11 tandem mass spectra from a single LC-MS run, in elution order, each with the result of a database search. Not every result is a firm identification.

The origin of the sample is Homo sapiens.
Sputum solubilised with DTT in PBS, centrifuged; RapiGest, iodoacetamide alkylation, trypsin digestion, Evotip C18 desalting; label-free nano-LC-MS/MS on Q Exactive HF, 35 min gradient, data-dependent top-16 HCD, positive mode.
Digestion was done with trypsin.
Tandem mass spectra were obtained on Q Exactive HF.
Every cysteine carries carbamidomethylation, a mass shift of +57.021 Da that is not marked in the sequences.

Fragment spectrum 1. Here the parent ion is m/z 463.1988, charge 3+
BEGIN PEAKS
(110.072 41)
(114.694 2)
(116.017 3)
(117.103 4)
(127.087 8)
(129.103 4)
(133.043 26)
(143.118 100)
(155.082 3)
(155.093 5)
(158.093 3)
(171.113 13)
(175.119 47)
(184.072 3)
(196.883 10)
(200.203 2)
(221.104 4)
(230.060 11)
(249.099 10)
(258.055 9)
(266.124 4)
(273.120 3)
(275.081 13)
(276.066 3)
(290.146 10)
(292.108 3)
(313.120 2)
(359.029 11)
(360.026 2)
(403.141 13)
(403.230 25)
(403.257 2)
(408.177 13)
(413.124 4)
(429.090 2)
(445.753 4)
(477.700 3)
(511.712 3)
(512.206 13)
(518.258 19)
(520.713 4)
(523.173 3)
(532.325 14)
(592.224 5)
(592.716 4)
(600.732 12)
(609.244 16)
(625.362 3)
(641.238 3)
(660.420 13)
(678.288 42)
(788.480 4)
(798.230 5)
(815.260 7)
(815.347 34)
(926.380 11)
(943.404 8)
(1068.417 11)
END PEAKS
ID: AVCNQHCDIDR (confidence 99%)
Cleavages seen: 8 of 10; Protein match: Mucin-5B (MUC5B, Q9HC84); Taxon: Homo sapiens; Order not shown by the fragments: A1-V2, C3-N4
Annotation: immonium H 110.072, immonium C(cam) 133.043, a2 143.118, y1-NH3 158.093, b2 171.113, y1 175.119, QH internal 266.124, y2-NH3 273.120, CN internal 275.081, CD internal 276.066, y2 290.146, CNQ internal 403.141, y3 403.230, y6 2+ 408.177, HCD internal 413.124, y4 518.258, y8-NH3 2+ 520.713, y9-NH3 2+ 600.732, y9 2+ 609.244, y5 678.288, y6 815.347, y7-NH3 926.380, y7 943.404

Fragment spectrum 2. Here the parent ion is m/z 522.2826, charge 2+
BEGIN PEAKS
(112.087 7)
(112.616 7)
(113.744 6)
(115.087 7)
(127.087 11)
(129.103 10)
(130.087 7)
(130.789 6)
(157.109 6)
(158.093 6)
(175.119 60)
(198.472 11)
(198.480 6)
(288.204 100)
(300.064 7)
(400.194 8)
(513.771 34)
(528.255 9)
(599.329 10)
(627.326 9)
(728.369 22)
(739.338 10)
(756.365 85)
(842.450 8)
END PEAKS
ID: RNEQVEIR (confidence 99%)
Cleavages seen: 5 of 7; Order not shown by the fragments: R1-E3
Annotation: immonium R-NH3 112.087, y1-H2O 157.109, y1-NH3 158.093, y1 175.119, y2 288.204, b3 400.194, p-NH3 2+ 513.771, b4 528.255, a5 599.329, b5 627.326, a6 728.369, b6-NH3 739.338, b6 756.365

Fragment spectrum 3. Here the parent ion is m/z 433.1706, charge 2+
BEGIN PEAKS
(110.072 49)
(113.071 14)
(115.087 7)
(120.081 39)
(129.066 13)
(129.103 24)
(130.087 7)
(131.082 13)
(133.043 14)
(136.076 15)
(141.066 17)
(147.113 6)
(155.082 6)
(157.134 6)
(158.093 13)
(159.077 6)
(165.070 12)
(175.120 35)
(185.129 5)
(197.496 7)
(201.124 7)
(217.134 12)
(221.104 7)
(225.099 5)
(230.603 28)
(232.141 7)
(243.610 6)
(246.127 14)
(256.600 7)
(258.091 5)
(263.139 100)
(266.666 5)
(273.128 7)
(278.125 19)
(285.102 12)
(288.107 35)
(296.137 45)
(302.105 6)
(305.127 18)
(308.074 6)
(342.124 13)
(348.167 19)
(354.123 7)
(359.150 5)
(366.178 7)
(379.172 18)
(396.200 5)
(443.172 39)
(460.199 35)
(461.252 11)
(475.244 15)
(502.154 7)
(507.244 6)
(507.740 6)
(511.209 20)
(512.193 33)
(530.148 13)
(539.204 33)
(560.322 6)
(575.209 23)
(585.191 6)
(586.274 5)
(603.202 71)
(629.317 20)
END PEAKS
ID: TGHM[+15.9949]CPF (confidence 85%)
Cleavages seen: 4 of 6; Protein match: Mucin-5AC (MUC5AC, P98088); Taxon: Homo sapiens; Order not shown by the fragments: T1-G2, P6-F7
Annotation: immonium H 110.072, immonium F 120.081, a2 131.082, immonium C(cam) 133.043, b2-H2O 141.066, b2 159.077, y2 263.139, b3-H2O 278.125, b3 296.137, b5 2+ 302.105, GHM[+15.9949] internal 342.124, b4-CH4SO 379.172, b4 443.172, GHM[+15.9949]C internal 502.154, b5-CH4SO 539.204, a5 575.209, b5-H2O 585.191, b5 603.202

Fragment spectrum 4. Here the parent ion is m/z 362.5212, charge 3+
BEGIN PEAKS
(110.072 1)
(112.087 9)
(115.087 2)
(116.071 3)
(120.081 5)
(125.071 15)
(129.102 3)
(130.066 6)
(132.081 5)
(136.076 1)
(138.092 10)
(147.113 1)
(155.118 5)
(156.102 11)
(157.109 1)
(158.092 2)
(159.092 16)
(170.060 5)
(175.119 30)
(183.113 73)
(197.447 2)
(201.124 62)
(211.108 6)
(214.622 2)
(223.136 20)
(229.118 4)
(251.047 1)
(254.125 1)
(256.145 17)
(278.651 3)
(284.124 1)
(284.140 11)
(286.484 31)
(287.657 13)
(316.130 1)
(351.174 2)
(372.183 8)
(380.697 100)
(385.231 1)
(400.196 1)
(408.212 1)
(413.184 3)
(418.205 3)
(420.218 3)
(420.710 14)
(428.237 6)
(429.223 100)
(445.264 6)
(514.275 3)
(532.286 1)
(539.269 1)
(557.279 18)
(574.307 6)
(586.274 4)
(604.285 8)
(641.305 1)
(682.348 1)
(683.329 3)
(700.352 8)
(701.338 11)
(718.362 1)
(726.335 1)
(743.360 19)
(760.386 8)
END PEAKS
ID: EVPWENRR (confidence 99%)
Cleavages seen: 5 of 7; Protein match: Cystatin-SN (CST1, P01037); Taxon: Homo sapiens; Order not shown by the fragments: E1-V2, N6-R7
Annotation: immonium R-NH3 112.087, y1-H2O 157.109, y1-NH3 158.092, immonium W 159.092, y1 175.119, a2 201.124, b2-H2O 211.108, y3-NH3 2+ 214.622, y3 2+ 223.136, b2 229.118, PW-CO internal 256.145, y4-H2O 2+ 278.651, PW internal 284.140, y6 3+ 286.484, y4 2+ 287.657, WE internal 316.130, y5-NH3 2+ 372.183, y5 2+ 380.697, ENR internal 400.196, PWE internal 413.184, y6-H2O 2+ 420.218, y6-NH3 2+ 420.710, y3-NH3 428.237, y6 2+ 429.223, y3 445.264, y4-NH3 557.279, y4 574.307, WENR internal 586.274, PWENR internal 683.329, y5-NH3 743.360, y5 760.386

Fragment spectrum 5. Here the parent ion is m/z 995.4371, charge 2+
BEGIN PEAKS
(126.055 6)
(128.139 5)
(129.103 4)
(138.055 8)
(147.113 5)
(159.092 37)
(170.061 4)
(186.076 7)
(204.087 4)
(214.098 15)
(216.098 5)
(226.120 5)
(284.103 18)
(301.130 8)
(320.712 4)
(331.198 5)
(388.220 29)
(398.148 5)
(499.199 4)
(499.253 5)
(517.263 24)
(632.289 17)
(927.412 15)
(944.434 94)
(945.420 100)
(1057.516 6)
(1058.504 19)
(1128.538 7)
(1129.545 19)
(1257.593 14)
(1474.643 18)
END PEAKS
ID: WNNTGCQALPSQ[+0.9840]DEGPSK (confidence 90%) or WNNTGCQ[+0.9840]ALPSQDEGPSK (confidence 5%)
Localization is not certain.
Cleavages seen: 11 of 17; Protein match: Polymeric immunoglobulin receptor (PIGR, P01833); Taxon: Homo sapiens; Order not shown by the fragments: W1-N2, N3-T4, G5-C6, P10-Q12, P16-S17
Annotation for the first candidate: y1-H2O 129.103, y1 147.113, immonium W 159.092, NT internal 216.098, b2-NH3 284.103, b2 301.130, y3 331.198, y4 388.220, b3-NH3 398.148, b4-NH3 499.199, y5-H2O 499.253, y5 517.263, y6 632.289, y9-H2O 927.412, y9 945.420, y10 1058.504, y11 1129.545, y12 1257.593, y14 1474.643

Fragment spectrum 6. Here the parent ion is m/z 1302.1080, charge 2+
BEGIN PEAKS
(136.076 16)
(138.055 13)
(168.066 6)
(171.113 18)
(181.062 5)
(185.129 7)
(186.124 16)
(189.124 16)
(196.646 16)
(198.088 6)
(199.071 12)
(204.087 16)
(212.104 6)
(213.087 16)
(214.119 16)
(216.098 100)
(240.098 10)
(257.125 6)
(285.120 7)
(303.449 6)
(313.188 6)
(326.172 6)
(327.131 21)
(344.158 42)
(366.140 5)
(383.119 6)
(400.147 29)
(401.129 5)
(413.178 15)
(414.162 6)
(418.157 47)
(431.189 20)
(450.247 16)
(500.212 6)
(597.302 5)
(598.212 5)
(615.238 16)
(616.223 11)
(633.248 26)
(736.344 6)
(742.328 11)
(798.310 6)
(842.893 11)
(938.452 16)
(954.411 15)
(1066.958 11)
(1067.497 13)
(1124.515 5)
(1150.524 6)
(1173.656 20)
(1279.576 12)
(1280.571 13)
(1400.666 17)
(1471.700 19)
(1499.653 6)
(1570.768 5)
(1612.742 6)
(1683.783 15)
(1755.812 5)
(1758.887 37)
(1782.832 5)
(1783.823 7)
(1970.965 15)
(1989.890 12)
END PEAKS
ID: SQQSSDPDPNCVDRPVEGYLAVAV (confidence 90%)
Cleavages seen: 7 of 23; Protein match: Lactotransferrin (LTF, P02788); Taxon: Homo sapiens; Order not shown by the fragments: S1-Q2, S5-D6, P7-D8, P9-D13, R14-V22, A23-V24
Annotation: immonium Y 136.076, y2-H2O 171.113, LA internal 185.129, y2 189.124, b2-H2O 198.088, b2-NH3 199.071, PN internal 212.104, DP internal 213.087, b2 216.098, QQ internal 257.125, PVE internal 326.172, b3-NH3 327.131, b3 344.158, b4-H2O 413.178, b4-NH3 414.162, QSSD internal 418.157, b4 431.189, b5-H2O 500.212, b6-H2O 615.238, b6-NH3 616.223, b6 633.248, PNCVDR internal 742.328, y11 1173.656, y16 1758.887, y18 1970.965

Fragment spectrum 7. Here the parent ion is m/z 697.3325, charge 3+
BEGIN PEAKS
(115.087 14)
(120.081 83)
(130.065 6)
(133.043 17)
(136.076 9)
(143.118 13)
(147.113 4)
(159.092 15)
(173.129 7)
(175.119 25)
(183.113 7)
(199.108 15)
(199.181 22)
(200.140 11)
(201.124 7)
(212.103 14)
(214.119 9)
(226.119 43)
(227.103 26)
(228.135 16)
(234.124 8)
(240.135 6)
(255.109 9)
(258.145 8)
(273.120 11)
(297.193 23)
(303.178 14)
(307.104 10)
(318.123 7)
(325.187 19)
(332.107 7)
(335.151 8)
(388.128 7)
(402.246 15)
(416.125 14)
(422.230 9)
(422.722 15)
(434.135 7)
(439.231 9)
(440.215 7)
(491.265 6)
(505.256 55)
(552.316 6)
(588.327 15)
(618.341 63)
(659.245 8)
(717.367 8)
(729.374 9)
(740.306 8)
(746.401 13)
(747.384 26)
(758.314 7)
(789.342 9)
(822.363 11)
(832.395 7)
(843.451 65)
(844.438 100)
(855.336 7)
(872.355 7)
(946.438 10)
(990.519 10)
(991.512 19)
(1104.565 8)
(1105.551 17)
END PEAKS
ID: EGSCPQVNINFPQ[+0.9840]LGLCR (confidence 60%) or EGSCPQVNIN[+0.9840]FPQLGLCR (confidence 30%)
Localization is not certain.
Protein match: WAP four-disulfide core domain protein 2 (WFDC2, Q14508); Taxon: Homo sapiens
Annotation for the first candidate: immonium F 120.081, immonium C(cam) 133.043, y1 175.119, PQ[+0.9840]-CO internal 199.108, QV-CO internal 200.140, VN internal 214.119, PQ internal 226.119, PQ[+0.9840] internal 227.103, QV internal 228.135, y2-NH3 318.123, PQV internal 325.187, y2 335.151, b4-H2O 416.125, y7 2+ 422.722, b4 434.135, PQVN internal 439.231, y4 505.256, PQVNI internal 552.316, y5 618.341, b6 659.245, b7-H2O 740.306, y6 747.384, b7 758.314, y7 844.438, b8-NH3 855.336, b8 872.355, y8 991.512, y9 1105.551

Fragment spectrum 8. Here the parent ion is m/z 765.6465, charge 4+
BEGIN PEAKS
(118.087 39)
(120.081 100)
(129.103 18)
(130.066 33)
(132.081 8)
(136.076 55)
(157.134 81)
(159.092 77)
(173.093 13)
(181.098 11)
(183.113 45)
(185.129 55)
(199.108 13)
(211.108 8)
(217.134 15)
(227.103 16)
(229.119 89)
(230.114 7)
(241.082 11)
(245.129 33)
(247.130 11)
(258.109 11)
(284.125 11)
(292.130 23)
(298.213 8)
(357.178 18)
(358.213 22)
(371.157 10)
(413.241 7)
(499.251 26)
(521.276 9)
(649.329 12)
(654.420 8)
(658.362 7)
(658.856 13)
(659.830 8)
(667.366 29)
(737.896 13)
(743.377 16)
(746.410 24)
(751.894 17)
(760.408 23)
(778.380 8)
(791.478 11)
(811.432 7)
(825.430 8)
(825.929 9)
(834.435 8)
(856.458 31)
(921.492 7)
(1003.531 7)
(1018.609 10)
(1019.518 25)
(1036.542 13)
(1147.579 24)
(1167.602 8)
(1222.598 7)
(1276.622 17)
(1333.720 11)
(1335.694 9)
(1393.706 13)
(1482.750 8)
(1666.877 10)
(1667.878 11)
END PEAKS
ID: AILDKLHNLNSNWFPEGSKPFIYQEV (confidence 90%)
Cleavages seen: 12 of 25; Protein match: Alpha-amylase 1A (AMY1A, P0DUB6); Taxon: Homo sapiens; Order not shown by the fragments: A1-I2, K5-L6, N8-L9, N10-N12, P15-E16, G17-Q24
Annotation: y1 118.087, immonium F 120.081, immonium Y 136.076, a2 157.134, immonium W 159.092, b2 185.129, PE-CO internal 199.108, FP-CO internal 217.134, PE internal 227.103, y2-H2O 229.119, QE-CO internal 230.114, FP internal 245.129, y2 247.130, QE internal 258.109, PEG internal 284.125, YQ internal 292.130, b3 298.213, y3-H2O 357.178, PFI internal 358.213, PEGS internal 371.157, b4 413.241, PEGSK internal 499.251, PFIY internal 521.276, b6 654.420, b12-H2O 2+ 658.362, b12-NH3 2+ 658.856, b12 2+ 667.366, b13-NH3 2+ 751.894, b13 2+ 760.408, PFIYQE internal 778.380, b7 791.478, b14-NH3 2+ 825.430, b14-NH3 2+ 13C 825.929, b9 1018.609, y10 1167.602, b12 1333.720, y12 1393.706, b14 1666.877, b14 13C 1667.878

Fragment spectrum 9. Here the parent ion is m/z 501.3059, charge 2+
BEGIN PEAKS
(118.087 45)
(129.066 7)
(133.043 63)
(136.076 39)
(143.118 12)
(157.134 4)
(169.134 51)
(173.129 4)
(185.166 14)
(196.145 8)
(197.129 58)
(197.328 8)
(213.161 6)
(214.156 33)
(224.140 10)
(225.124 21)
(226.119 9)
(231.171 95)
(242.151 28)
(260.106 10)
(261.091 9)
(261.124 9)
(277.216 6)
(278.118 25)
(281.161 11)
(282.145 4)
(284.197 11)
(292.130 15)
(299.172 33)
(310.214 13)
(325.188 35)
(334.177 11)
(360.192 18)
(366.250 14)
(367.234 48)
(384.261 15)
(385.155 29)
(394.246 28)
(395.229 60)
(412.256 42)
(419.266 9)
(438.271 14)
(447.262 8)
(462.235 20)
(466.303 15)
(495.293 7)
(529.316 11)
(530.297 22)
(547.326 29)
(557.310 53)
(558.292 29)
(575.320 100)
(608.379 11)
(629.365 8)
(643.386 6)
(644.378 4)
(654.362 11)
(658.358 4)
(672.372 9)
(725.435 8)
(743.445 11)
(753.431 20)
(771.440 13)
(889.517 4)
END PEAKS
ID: QIGLYPVLV (confidence 99%)
Cleavages seen: 7 of 8; Protein match: Polymeric immunoglobulin receptor (PIGR, P01833); Taxon: Homo sapiens; Order not shown by the fragments: Q1-I2
Annotation: y1 118.087, immonium Y 136.076, PV-CO internal 169.134, PV internal 197.129, y2-H2O 213.161, a2 214.156, b2-H2O 224.140, b2-NH3 225.124, y2 231.171, b2 242.151, YP internal 261.124, b3-H2O 281.161, b3-NH3 282.145, IGL internal 284.197, b3 299.172, PVL internal 310.214, GLY internal 334.177, YPV internal 360.192, a4 384.261, b4-H2O 394.246, b4-NH3 395.229, b4 412.256, IGLY internal 447.262, a5 547.326, b5-H2O 557.310, b5-NH3 558.292, b5 575.320, a6 644.378, b6-H2O 654.362, b6 672.372, a7 743.445, b7-H2O 753.431, b7 771.440

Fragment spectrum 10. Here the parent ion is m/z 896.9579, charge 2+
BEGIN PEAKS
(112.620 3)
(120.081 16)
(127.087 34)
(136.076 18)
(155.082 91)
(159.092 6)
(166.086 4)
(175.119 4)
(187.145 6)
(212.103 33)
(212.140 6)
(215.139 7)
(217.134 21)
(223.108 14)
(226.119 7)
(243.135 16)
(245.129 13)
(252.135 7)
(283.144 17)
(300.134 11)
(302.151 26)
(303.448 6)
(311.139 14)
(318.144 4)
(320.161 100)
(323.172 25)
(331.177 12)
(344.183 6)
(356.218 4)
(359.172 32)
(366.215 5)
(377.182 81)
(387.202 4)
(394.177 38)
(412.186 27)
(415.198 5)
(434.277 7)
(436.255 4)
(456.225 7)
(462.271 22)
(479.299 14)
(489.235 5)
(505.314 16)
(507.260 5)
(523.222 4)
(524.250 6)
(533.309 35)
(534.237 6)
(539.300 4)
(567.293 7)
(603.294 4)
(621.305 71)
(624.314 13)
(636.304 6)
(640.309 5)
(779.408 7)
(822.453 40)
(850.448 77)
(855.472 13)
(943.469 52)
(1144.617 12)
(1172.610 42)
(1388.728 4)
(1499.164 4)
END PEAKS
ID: GPYPPGPLAPPQPFGPGF (confidence 99%)
Cleavages seen: 11 of 17; Protein match: Submaxillary gland androgen-regulated protein 3B (SMR3B, P02814); Taxon: Homo sapiens; Order not shown by the fragments: G1-P2, P5-L8, P10-Q12
Annotation: immonium F 120.081, a2 127.087, immonium Y 136.076, b2 155.082, y1 166.086, GPG internal 212.103, PF-CO internal 217.134, y2 223.108, PQ internal 226.119, PF internal 245.129, PPG internal 252.135, b3-H2O 300.134, y3-H2O 302.151, b3 318.144, y3 320.161, PPQ internal 323.172, y4-H2O 359.172, y4 377.182, a4 387.202, b4 415.198, PGPLA internal 436.255, PFGPG internal 456.225, PPGPL internal 462.271, y5 524.250, PPGPLA internal 533.309, PPQPF internal 567.293, y6 621.305, PPQPFG internal 624.314, b8 779.408, a9 822.453, b9 850.448, y9 943.469, a12 1144.617, b12 1172.610

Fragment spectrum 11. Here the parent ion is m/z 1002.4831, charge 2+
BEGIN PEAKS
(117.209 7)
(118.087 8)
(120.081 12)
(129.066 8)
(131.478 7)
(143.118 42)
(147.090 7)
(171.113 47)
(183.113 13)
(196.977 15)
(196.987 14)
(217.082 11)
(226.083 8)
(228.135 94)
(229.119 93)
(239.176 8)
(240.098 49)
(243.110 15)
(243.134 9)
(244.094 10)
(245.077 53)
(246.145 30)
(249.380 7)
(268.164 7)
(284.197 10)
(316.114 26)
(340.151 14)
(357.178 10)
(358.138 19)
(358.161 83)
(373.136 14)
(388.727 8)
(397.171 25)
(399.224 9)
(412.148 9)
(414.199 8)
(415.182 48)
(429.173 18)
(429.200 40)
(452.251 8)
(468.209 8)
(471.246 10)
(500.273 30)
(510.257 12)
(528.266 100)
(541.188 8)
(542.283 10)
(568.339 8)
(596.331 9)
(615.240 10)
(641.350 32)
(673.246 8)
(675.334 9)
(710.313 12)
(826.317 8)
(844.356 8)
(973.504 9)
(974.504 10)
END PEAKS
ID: AVIDEIFQGLDANQDEQV (confidence 90%)
Cleavages seen: 8 of 17; Protein match: Protein S100-A12 (S100A12, P80511); Taxon: Homo sapiens; Order not shown by the fragments: A1-V2, F7-G9, L10-E16
Annotation: y1 118.087, immonium F 120.081, a2 143.118, b2 171.113, DE-CO internal 217.082, y2-H2O 228.135, y2-NH3 229.119, NQ internal 243.110, EI internal 243.134, QD internal 244.094, DE internal 245.077, y2 246.145, b3 284.197, y3-H2O 357.178, NQD internal 358.138, y3-NH3 358.161, QDE internal 373.136, b4 399.224, QGLD internal 414.199, DANQ internal 429.173, IDEI internal 471.246, a5 500.273, b5-H2O 510.257, b5 528.266, b6 641.350, b9 973.504, b9 13C 974.504